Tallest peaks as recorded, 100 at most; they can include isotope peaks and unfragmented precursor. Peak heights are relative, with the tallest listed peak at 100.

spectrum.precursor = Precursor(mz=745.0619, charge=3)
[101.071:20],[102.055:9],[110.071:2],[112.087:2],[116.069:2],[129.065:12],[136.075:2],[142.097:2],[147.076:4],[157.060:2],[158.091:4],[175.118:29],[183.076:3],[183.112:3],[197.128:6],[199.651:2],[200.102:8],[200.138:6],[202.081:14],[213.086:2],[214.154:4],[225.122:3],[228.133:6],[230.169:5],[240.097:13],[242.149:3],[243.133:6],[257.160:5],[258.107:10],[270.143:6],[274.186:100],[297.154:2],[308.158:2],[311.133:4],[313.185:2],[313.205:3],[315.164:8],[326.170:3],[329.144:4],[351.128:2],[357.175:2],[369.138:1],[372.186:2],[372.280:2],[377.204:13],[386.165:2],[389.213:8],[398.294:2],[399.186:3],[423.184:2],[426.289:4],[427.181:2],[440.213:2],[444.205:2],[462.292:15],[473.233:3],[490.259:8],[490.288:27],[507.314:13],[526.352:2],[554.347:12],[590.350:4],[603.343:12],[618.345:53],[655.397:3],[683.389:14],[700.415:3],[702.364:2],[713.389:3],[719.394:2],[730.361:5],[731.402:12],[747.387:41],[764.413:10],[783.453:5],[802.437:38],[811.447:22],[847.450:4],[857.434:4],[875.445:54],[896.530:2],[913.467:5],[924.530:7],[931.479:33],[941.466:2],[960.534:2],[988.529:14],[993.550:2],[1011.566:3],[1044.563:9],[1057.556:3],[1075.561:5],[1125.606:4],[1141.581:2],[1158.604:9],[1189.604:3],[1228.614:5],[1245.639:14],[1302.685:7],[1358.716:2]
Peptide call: [+229.1629]-M[+15.9949]IQEQISNLEAQITDVR
Match confidence: 0.99
Chemical formula: C91[13C]4H162N25[15N]O33S
Precursor error: +0.7 ppm
Backbone bonds with an ion: 16 of 16
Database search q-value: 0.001
From protein: Keratin, type I cytoskeletal 9 (KRT9, P35527)
Taxon: Homo sapiens
Neutral mass: 2232.164 Da
Termini: one end was not made by the enzyme
Residues the ladder does not order: none
Peak labels:
101.071	imm(Q)
102.055	imm(E)
112.087	imm(R-NH3)
158.091	y_1-NH3
175.118	y_1
200.102	AQ internal
200.138	NL-CO internal
202.081	SN internal
214.154	IQ-CO internal
225.122	LE-H2O internal
228.133	NL internal
230.169	cleaved tag
240.097	QE-H2O internal
242.149	IQ internal
243.133	LE internal
257.160	y_2-NH3
258.107	QE internal
274.186	y_2
297.154	ISN-H2O internal
311.133	EAQ-H2O internal
313.185	AQI internal
315.164	ISN internal
329.144	EAQ internal
357.175	NLE internal
372.186	y_3-NH3
377.204	b_1
386.165	QEQ internal
389.213	y_3
426.289	b_2-CH4SO
444.205	SNLE internal
462.292	a_2
473.233	y_4-NH3
490.259	y_4
490.288	b_2
554.347	b_3-CH4SO
590.350	a_3
603.343	y_5
618.345	b_3
683.389	b_4-CH4SO
713.389	y_6-H2O
719.394	a_4
730.361	b_4-NH3
731.402	y_6
747.387	b_4
802.437	y_7
811.447	b_5-CH4SO
847.450	a_5
857.434	b_5-H2O
875.445	b_5
913.467	y_8-H2O
924.530	b_6-CH4SO
931.479	y_8
960.534	a_6
988.529	b_6
1011.566	b_7-CH4SO
1044.563	y_9
1057.556	b_7-H2O
1075.561	b_7
1125.606	b_8-CH4SO
1141.581	y_10-NH3
1158.604	y_10
1189.604	b_8
1228.614	y_11-NH3
1245.639	y_11
1302.685	b_9
1358.716	y_12

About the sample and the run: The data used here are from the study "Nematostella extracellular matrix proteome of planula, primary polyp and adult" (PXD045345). The material is from Nematostella vectensis. Conditions of this sample: material: decellularized mesoglea (extracellular matrix). The protease used was trypsin. Instrument | Q Exactive.